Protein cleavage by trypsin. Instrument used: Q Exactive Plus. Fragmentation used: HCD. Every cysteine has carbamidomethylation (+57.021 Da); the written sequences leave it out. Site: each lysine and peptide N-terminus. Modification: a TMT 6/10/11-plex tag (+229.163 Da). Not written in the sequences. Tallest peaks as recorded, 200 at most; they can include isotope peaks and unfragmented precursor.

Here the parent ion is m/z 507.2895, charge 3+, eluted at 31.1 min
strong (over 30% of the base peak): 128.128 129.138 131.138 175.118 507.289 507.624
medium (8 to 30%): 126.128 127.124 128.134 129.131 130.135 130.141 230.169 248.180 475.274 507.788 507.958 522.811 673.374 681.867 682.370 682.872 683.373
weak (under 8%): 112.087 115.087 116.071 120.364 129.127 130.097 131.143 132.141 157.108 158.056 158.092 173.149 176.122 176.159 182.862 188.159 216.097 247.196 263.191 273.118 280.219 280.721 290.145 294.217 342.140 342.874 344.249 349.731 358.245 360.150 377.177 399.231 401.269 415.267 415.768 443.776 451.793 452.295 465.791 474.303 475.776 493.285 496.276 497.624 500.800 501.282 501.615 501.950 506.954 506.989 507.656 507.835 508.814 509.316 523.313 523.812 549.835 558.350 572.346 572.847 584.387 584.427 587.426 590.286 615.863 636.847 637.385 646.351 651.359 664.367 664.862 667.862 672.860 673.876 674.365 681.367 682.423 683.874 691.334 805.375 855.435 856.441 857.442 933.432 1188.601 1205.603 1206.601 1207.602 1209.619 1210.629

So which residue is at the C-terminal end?
That is arginine (R).

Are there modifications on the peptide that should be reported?
None.

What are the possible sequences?
KQNTNVSDR - secure, 99%

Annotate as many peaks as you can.
Imm-R-NH3 = 112.087, tag reporter = 126.128, tag reporter = 127.124, tag reporter = 128.128, tag reporter = 128.134, tag reporter = 129.127, tag reporter = 129.131, tag reporter = 129.138, tag reporter = 130.135, tag reporter = 130.141, tag reporter = 131.138, tag reporter = 131.143, tag reporter isotope = 132.141, y1-H2O = 157.108, y1-NH3 = 158.092, y1 = 175.118, y1 isotope = 176.122, NT internal = 216.097, cleaved tag = 230.169, y2-NH3 = 273.118, y2 = 290.145, b1^2+ = 294.217, b2-NH3^2+ = 349.731, b2^2+ = 358.245, y3-NH3 = 360.150, y3 = 377.177, b3^2+ = 415.267, b3^2+ isotope = 415.768, b4^2+ = 465.791, precursor-H2O^3+ = 501.282, precursor-NH3^3+ = 501.615, precursor-NH3^3+ isotope = 501.950, precursor^3+ = 507.289, precursor^3+ isotope = 507.624, b5^2+ = 522.811, b5^2+ isotope = 523.313, b5^2+ 2nd isotope = 523.812, b6^2+ = 572.346, b6^2+ isotope = 572.847, b1 = 587.426, y5 = 590.286, b7^2+ = 615.863, b8-H2O^2+ = 664.367, b8-NH3^2+ = 664.862, b8^2+ = 673.374, b8^2+ isotope = 673.876, y6 = 691.334, y7 = 805.375, y8 = 933.432

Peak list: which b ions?
b1, b2, b3, b4, b5, b6, b7 and b8.

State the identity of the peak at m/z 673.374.
m/z 673.374 is labelled b8^2+, which refers to the first 8 residues (KQNTNVSD), charge 2+.